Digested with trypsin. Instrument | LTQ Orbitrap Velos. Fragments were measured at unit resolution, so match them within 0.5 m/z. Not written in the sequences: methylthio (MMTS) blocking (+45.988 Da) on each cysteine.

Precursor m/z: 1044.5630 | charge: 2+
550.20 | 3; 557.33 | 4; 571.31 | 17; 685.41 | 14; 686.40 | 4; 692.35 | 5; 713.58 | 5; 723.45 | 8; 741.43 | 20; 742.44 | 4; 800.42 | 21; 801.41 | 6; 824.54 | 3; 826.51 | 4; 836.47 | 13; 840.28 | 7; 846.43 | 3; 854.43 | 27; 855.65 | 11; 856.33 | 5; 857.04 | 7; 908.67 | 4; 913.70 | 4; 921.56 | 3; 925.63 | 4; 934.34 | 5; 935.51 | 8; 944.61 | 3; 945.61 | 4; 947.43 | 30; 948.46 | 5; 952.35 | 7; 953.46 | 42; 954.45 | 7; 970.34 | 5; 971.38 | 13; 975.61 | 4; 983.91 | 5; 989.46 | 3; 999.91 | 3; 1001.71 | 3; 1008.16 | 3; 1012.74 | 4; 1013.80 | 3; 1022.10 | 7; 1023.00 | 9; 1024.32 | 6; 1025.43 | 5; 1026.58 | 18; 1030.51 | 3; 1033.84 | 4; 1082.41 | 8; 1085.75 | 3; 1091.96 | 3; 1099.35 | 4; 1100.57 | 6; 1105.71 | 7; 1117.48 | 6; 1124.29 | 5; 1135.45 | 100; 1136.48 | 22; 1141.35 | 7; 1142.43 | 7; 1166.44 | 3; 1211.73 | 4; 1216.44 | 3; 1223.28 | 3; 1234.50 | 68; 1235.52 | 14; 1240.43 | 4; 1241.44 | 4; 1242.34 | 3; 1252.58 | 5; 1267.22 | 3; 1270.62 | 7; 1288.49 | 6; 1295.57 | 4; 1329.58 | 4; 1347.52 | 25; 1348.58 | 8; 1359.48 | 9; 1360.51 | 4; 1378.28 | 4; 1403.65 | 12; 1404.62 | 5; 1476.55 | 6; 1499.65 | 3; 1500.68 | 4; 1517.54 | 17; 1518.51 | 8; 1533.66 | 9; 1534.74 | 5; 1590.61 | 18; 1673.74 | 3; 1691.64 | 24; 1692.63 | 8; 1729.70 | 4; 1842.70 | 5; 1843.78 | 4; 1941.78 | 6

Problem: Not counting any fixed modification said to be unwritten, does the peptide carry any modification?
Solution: None to report.

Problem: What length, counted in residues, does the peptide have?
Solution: Residues: 20.

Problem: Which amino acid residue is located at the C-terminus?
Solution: Lysine, K.

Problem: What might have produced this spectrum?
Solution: LALVTGGEIVSTFDNPDLVK
Estimated confidence: 99%
Close rivals: none

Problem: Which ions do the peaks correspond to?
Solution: 571.31 y5 | 685.41 y6 +N | 800.42 y7 +D | 947.43 y8 +F | 1135.45 y10 +ST | 1234.50 y11 +V | 1347.52 y12 +I | 1476.55 y13 +E | 1533.66 y14 +G | 1590.61 y15 +G | 1691.64 y16 +T | 741.43 b8 | 854.43 b9 +I | 953.46 b10 +V | 1288.49 b13 +STF | 1403.65 b14 +D | 1517.54 b15 +N | 1729.70 b17 +PD | 1941.78 b19 +LV | 1030.51 y9-H2O | 1117.48 y10-H2O | 1216.44 y11-H2O | 1329.58 y12-H2O | 1673.74 y16-H2O | 723.45 b8-H2O | 836.47 b9-H2O | 935.51 b10-H2O | 1270.62 b13-H2O | 1499.65 b15-H2O | 1500.68 b15-NH3 | 826.51 a9 | 686.40 y6 iso1 | 742.44 b8 iso1 | 801.41 y7 iso1 | 948.46 y8 iso1 | 954.45 b10 iso1 | 1136.48 y10 iso1 | 1235.52 y11 iso1 | 1348.58 y12 iso1 | 1404.62 b14 iso1 | 1518.51 b15 iso1 | 1534.74 y14 iso1 | 1692.63 y16 iso1

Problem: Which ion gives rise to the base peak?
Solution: m/z 1135.45 is due to y10, that is, the last 10 residues (STFDNPDLVK), charge 1+.

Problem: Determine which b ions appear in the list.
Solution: b8, b9, b10, b13, b14, b15, b17 and b19.

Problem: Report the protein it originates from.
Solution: T-complex protein 1 subunit beta (BEMITA_LOCUS2601, A0A7S5HFZ9), residues 322 to 341.